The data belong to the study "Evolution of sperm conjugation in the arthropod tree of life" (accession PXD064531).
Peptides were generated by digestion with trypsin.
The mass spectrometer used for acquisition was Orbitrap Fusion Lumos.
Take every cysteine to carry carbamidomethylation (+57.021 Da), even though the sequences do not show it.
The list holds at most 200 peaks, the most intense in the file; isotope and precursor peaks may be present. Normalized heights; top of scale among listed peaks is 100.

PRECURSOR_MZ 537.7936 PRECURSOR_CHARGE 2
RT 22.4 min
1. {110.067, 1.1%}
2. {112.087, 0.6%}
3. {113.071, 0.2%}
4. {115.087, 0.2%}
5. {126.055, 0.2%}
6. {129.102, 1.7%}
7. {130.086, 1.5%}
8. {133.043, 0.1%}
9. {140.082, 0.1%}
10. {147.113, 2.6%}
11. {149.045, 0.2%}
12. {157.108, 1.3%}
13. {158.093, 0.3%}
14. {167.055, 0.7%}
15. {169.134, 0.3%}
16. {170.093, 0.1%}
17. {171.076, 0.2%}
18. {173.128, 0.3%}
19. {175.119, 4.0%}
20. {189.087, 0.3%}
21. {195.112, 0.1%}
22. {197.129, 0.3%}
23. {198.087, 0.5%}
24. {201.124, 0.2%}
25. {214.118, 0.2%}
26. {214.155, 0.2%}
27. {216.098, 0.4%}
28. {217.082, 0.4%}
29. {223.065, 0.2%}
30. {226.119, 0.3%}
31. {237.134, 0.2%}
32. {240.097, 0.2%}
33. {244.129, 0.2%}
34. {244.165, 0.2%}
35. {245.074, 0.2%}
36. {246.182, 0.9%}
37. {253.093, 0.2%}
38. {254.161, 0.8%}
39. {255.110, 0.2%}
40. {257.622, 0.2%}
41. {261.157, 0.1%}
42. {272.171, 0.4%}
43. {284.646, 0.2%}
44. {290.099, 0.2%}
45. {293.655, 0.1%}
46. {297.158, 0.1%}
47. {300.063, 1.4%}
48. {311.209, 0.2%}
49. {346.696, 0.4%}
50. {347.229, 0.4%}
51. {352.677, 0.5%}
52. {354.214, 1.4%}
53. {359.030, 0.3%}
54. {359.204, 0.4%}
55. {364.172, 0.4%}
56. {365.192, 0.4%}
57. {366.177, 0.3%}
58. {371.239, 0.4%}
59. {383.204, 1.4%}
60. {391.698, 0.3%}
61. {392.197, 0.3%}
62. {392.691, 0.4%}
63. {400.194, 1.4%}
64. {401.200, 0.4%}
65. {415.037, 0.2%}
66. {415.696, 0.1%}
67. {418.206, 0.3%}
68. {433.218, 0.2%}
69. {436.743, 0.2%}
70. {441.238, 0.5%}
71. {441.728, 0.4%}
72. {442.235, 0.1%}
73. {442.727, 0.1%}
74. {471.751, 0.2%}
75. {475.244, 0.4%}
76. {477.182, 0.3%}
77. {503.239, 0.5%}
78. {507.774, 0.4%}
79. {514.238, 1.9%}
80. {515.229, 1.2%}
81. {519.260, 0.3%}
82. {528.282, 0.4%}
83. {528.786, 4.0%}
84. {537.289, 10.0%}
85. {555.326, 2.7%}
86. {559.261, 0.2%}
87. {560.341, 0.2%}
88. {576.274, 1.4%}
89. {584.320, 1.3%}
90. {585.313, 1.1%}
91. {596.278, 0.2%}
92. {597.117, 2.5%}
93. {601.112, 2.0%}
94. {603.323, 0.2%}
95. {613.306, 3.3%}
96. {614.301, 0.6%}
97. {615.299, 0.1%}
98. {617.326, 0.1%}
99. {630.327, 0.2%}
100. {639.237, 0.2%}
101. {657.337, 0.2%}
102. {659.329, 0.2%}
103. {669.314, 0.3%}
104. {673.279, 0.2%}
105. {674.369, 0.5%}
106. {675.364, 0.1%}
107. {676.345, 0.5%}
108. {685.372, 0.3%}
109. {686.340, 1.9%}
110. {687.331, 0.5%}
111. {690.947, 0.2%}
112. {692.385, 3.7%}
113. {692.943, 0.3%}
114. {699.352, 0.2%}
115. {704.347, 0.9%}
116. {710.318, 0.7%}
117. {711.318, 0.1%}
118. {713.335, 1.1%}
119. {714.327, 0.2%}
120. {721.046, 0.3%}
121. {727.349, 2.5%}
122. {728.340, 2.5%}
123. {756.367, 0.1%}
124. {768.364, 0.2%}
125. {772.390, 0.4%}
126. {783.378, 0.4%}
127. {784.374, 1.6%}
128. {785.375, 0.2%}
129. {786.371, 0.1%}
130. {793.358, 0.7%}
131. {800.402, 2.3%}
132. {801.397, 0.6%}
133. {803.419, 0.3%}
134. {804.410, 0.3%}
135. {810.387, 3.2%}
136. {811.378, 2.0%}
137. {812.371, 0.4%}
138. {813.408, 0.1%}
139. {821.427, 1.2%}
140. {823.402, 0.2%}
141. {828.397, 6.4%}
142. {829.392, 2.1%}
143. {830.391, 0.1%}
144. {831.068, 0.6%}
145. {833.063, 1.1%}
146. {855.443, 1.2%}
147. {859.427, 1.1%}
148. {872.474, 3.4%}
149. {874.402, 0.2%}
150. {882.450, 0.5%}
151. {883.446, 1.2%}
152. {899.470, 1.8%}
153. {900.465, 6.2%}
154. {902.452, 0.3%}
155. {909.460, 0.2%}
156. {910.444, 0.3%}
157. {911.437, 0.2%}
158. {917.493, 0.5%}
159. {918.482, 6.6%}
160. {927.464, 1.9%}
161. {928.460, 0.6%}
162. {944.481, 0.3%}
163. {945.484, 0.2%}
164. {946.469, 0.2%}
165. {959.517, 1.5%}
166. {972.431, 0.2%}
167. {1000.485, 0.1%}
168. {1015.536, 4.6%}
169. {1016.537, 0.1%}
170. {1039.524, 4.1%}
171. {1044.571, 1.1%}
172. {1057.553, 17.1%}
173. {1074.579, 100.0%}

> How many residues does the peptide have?
Its length is 9 residues.

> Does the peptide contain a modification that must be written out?
No modification to report.

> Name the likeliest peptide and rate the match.
RPEHPSPVR (99%)

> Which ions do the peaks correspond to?
112.087 imm R-17 | 157.108 y1-18 | 158.093 y1-17 | 175.119 y1 | 237.134 b2-17 | 254.161 b2 | 346.696 y6^2 | 352.677 b6^2 | 354.214 y3-17 | 365.192 b3-18 | 366.177 b3-17 | 371.239 y3 | 383.204 b3 | 392.197 b7-18^2 | 392.691 b7-17^2 | 441.728 b8-18^2 | 503.239 b4-17 | 528.786 parent-18^2 | 555.326 y5 | 674.369 y6-18 | 675.364 y6-17 | 686.340 b6-18 | 692.385 y6 | 704.347 b6 | 784.374 b7-17 | 785.375 b7-17 13C | 803.419 y7-18 | 821.427 y7 | 872.474 a8 | 883.446 b8-17 | 900.465 b8 | 918.482 y8 | 1074.579 parent
Apparently also in the isolation window: RQDNVNTVK [z=2] - 147.113 y1 | 246.182 y2 | 347.229 y3 | 400.194 b3 | 514.238 b4 | 560.341 y5 | 613.306 b5 | 727.349 b6 | 828.397 b7 | 927.464 b8